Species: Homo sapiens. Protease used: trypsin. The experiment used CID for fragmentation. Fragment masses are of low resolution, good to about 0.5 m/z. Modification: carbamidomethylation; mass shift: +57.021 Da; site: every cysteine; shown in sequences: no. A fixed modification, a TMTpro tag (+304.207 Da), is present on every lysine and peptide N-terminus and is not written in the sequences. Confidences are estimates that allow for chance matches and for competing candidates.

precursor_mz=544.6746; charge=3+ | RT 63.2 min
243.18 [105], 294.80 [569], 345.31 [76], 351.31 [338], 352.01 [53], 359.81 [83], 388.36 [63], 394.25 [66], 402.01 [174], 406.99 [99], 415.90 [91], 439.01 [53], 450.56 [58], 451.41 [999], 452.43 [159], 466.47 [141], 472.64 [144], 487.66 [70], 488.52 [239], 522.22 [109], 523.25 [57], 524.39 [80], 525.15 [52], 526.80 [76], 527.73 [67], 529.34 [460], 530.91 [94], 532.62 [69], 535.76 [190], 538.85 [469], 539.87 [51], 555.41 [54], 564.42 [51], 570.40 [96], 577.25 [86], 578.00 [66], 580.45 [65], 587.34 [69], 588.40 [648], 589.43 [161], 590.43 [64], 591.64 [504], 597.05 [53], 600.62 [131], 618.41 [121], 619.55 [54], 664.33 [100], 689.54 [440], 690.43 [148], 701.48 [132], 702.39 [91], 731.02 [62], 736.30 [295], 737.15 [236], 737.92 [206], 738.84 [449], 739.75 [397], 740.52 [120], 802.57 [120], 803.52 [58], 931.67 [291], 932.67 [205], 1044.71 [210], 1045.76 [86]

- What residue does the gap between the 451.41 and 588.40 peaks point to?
  The residue matching the gap of 136.99 is histidine (H), residue mass 137.06.

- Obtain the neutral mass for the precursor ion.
  First m/z − 1.00728, then × 3: 1631.002 Da.

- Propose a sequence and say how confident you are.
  {"AELALELHK": "99%"}

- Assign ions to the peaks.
  y2^2+	294.80
b4^2+	345.31
y3^2+	351.31
b5^2+	402.01
y4-H2O^2+	406.99
y4^2+	415.90
y1	451.41
y1 M+1	452.43
b6^2+	466.47
y5^2+	472.64
p-H2O^3+	538.85
y7-H2O^2+	555.41
y7^2+	564.42
y2-H2O	570.40
y2	588.40
y2 M+1	589.43
b8^2+	591.64
b3	618.41
b3 M+1	619.55
b4	689.54
b4 M+1	690.43
y3	701.48
b5	802.57
b5 M+1	803.52
b6	931.67
b6 M+1	932.67
b7	1044.71
b7 M+1	1045.76